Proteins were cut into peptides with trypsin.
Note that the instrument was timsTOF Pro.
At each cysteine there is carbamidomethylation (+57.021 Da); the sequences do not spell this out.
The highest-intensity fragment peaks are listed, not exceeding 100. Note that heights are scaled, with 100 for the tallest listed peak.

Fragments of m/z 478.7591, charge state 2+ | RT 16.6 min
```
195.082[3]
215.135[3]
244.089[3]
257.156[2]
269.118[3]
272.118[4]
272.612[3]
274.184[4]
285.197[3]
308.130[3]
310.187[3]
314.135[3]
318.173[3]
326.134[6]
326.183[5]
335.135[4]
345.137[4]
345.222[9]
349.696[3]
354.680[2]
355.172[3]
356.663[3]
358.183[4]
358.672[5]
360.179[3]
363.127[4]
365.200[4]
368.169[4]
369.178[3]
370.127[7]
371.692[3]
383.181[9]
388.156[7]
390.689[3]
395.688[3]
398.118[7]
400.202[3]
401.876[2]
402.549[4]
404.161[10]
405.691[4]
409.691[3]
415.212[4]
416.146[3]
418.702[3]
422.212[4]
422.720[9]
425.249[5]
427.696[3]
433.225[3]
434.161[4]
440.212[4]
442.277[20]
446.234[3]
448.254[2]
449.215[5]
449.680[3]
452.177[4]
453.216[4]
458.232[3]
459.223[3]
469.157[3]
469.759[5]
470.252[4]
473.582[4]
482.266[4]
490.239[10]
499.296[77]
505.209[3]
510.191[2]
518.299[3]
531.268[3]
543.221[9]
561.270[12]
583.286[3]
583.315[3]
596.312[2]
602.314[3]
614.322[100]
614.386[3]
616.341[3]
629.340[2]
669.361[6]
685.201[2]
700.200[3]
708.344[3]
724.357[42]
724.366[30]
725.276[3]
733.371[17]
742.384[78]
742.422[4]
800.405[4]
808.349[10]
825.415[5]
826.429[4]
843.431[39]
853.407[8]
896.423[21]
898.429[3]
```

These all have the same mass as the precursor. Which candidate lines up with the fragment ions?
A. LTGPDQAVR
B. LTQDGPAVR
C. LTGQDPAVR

(B)

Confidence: secure
Interpreted peaks: 274.18 (y2), 345.22 (y3), 442.28 (y4), 499.30 (y5), 614.32 (y6), 742.38 (y7), 371.69 (y7(2+)), 843.43 (y8), 422.21 (y8(2+)), 215.14 (b2), 458.23 (b4), 257.16 (y2-NH3), 425.25 (y4-NH3), 482.27 (y5-NH3), 596.31 (y6-H2O), 724.37 (y7-H2O), 825.42 (y8-H2O), 440.21 (b4-H2O), 469.76 (precursor-H2O(2+)), 470.25 (precursor-NH3(2+)), 244.09 (int QD), 345.14 (int TQD)